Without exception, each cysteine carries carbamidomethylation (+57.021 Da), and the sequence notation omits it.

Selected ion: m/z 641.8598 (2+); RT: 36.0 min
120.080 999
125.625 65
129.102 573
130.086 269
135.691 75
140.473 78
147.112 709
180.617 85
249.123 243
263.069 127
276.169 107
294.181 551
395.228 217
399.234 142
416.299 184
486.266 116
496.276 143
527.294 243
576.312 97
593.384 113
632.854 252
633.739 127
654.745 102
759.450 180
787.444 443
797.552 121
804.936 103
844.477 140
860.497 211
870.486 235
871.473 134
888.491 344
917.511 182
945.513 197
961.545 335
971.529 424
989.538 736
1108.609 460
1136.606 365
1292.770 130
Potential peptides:
1. RIEQLFTTFK (99%)
Formula: C60H95N15O16 | Monoisotopic mass: 1281.7081 Da | Bond coverage: 6 of 9 | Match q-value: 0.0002 | Source protein: FAD:protein FMN transferase (Fjoh_4467, A5FBF4) | Taxon: Flavobacterium johnsoniae | Precursor neutral mass: 1281.705 Da
What each peak is:
ion	m/z
y1	147.11
y2	294.18
y3	395.23
y4	496.28
b3	399.23
b4	527.29
b6	787.44
b7	888.49
b8	989.54
b9	1136.61
y1-H2O	129.10
y1-NH3	130.09
y2-H2O	276.17
y9-H2O	1108.61
b7-H2O	870.49
b7-NH3	871.47
b8-H2O	971.53
b8-H2O 2+	486.27
a6	759.45
a7	860.50
a8	961.55
prec-H2O 2+	632.85
internal FT	249.12
Imm-F	120.08

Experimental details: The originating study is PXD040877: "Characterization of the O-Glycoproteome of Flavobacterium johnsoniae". The sample was obtained from Flavobacterium johnsoniae UW101. Experimental condition: strain: UW101; extract: SDS-PAGE gel bands, trypsin digest. The digesting enzyme was trypsin. Acquired on Orbitrap Fusion Lumos.